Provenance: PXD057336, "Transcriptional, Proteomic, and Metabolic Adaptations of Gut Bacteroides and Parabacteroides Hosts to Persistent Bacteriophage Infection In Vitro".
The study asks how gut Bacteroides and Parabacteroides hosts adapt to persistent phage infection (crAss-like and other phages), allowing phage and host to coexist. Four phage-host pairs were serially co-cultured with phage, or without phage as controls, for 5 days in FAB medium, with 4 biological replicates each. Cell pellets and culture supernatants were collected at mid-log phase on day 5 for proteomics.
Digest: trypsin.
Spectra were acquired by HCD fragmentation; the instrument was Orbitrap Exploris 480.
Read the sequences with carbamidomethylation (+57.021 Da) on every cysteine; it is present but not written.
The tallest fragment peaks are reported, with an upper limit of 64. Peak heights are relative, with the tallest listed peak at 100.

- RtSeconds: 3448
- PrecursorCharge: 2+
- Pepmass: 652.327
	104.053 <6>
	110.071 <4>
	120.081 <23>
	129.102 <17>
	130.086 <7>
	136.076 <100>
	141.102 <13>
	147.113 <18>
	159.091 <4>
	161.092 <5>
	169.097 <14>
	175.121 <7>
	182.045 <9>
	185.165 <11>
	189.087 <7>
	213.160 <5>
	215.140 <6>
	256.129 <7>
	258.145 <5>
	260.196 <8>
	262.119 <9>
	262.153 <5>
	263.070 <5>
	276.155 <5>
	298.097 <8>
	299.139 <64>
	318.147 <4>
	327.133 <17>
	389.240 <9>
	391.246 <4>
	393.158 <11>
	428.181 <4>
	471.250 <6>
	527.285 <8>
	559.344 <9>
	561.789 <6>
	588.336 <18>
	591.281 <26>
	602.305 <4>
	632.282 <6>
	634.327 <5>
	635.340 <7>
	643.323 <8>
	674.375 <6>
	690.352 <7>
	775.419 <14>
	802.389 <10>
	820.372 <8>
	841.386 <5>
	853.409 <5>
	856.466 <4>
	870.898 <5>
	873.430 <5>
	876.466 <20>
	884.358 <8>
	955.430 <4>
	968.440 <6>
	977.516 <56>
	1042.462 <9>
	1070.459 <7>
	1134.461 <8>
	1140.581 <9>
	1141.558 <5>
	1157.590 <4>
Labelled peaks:
y1 +K	147.113
y2 +E	276.155
y3 +L	389.240
y5 +GI	559.344
y6 +D	674.375
y7 +T	775.419
y8 +T	876.466
y9 +T	977.516
y10 +Y	1140.581
b2 +YY	327.133
b3 +T	428.181
y1-H2O	129.102
y1-NH3	130.086
y2-H2O	258.145
y10-H2O++	561.789
a2	299.139
precursor-H2O++	643.323
imm. Y	136.076
Putative peptide: YYTTTDGILEK
Estimated probability: 0.99
Next best: none in contention
Intensity explained: 51% | Observed mass: 1302.639 Da | Residues whose order the peaks leave open: G7-I8
Likely co-fragmented peptide: TSFDYVPEM[Oxidation]AK, 2+, precursor 652.30. Ions: b2 189.087, y5 591.281, y6 690.352, y7 853.409, y8 968.440